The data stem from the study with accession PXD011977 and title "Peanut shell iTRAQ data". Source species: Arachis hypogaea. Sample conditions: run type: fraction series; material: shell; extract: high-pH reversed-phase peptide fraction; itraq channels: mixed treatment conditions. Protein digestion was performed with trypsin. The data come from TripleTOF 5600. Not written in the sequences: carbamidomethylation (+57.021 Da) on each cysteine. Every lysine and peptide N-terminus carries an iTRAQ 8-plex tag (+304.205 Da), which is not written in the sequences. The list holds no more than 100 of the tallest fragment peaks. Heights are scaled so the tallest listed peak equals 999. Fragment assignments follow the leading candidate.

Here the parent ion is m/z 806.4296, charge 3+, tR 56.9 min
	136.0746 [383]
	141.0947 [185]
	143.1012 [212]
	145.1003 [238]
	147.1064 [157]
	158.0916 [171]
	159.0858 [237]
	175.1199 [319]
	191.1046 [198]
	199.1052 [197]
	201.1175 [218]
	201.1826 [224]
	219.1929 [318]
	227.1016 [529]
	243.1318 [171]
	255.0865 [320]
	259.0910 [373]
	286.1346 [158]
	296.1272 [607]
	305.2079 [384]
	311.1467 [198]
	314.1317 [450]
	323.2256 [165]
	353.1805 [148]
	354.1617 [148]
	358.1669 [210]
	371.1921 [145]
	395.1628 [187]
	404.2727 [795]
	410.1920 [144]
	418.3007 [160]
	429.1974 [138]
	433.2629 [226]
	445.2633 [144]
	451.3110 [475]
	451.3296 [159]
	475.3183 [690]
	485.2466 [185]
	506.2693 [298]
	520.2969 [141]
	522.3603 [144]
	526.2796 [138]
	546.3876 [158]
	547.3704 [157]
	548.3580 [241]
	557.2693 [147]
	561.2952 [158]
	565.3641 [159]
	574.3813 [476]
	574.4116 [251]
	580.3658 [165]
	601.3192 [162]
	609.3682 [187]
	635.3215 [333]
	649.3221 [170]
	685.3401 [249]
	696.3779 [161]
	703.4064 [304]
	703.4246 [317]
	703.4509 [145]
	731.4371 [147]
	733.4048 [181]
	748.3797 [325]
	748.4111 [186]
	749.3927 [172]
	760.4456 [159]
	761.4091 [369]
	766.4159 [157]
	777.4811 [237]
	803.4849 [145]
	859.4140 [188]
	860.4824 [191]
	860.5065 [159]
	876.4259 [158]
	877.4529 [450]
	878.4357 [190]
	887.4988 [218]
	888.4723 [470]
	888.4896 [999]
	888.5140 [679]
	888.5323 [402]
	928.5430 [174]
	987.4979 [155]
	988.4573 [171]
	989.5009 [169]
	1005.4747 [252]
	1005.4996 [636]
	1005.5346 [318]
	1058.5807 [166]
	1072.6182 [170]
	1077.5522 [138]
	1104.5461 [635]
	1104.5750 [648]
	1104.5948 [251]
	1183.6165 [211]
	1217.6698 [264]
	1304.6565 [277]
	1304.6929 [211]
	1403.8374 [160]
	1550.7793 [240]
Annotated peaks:
y1-NH3: 158.0916
y1: 175.1199
b2: 475.3183
a3: 546.3876
b3: 574.3813
b4: 703.4246
b5: 760.4456
y6: 761.4091
y7-NH3: 859.4140
y7: 876.4259
b6: 888.5140
b9-H2O: 1183.6165
Proposed peptides:
- VAVEGQPDTIVQDIENMVR, strong, 90%
Monoisotopic mass: 2416.2575 Da | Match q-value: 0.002 | Residues the ladder does not order: V1-A2, P7-Q12, I14-V18